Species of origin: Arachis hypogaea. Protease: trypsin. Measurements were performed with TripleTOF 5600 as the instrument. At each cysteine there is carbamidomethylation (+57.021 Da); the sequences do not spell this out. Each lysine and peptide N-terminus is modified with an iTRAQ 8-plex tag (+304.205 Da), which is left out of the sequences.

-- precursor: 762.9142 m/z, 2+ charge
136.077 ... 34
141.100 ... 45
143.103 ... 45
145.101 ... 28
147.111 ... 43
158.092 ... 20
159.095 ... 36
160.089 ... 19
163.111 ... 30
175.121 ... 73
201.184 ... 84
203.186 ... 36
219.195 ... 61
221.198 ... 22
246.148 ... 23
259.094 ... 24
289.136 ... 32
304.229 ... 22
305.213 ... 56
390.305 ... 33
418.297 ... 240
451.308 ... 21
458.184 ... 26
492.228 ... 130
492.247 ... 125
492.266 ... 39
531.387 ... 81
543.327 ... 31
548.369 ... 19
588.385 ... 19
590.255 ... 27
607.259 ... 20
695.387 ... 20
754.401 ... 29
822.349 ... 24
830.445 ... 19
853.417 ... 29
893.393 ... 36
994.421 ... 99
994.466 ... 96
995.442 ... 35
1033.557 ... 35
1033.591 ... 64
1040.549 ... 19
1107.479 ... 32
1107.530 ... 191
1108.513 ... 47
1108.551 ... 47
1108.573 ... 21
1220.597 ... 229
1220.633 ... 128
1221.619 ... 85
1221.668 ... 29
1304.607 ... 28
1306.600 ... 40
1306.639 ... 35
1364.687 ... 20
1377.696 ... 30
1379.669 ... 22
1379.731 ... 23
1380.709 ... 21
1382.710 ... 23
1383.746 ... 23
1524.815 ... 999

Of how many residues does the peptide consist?
10 residues long.

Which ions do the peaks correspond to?
158.09: y1-NH3+
175.12: y1+
289.14: y2-NH3+
305.21: whole tag
390.31: a1+
418.30: b1+
492.25: y3+
531.39: b2+
607.26: y4+
754.40: parent-NH3++
822.35: y6+
893.39: y7+
1033.59: b7+
1107.53: y9+
1524.82: parent+

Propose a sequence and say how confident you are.
#1 LITANTDWMR	0.99